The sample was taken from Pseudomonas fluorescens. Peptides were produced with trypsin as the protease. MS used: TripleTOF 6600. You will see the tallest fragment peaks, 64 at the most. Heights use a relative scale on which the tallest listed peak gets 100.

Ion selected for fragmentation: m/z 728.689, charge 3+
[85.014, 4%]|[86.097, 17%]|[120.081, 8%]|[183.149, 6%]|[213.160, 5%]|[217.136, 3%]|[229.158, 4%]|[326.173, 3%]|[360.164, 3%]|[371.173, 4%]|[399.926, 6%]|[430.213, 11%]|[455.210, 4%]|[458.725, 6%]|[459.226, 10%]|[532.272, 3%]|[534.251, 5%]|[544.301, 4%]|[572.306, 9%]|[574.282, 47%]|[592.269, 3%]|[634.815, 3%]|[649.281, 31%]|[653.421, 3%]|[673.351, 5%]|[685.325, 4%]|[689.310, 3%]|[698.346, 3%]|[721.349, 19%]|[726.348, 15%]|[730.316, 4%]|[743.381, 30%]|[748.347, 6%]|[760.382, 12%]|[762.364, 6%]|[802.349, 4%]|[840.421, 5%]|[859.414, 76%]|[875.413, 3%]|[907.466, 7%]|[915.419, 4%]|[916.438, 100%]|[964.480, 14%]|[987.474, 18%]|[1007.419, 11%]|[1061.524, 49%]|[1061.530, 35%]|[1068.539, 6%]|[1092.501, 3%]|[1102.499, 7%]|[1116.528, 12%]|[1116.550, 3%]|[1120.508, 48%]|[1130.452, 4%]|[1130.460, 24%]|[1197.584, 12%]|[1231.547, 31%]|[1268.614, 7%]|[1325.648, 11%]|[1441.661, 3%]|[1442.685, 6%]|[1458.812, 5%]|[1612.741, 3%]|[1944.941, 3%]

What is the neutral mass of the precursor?
Using (m/z − 1.00728) × 3, the mass is 2183.045 Da.

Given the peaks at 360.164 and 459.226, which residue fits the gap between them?
The gap amounts to 99.062; the matching residue is valine (V) at residue mass 99.068.

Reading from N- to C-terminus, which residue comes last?
Arginine, i.e. R.

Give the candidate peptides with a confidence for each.
IMDVLGNPIDEAGPIDTEER 99%

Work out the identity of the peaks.
534.251	y4
649.281	y5
762.364	y6
859.414	y7
430.213	y7++
916.438	y8
458.725	y8++
987.474	y9
1116.528	y10
1231.547	y11
1441.661	y13
721.349	y13++
1612.741	y15
360.164	b3
459.226	b4
572.306	b5
743.381	b7
840.421	b8
1068.539	b10
1197.584	b11
1268.614	b12
1325.648	b13
726.348	b7-NH3
217.136	a2
213.160	internal VL
326.173	internal PID
86.097	immonium L/I
Likely interfering peptide: GFVQC[+57.0215]GVSDGLPGFSVPDASGK [z=3] - y6 574.282, y7 673.351, b7 748.347, y8 760.382, y10 964.480, y11 1061.530, b11 1120.508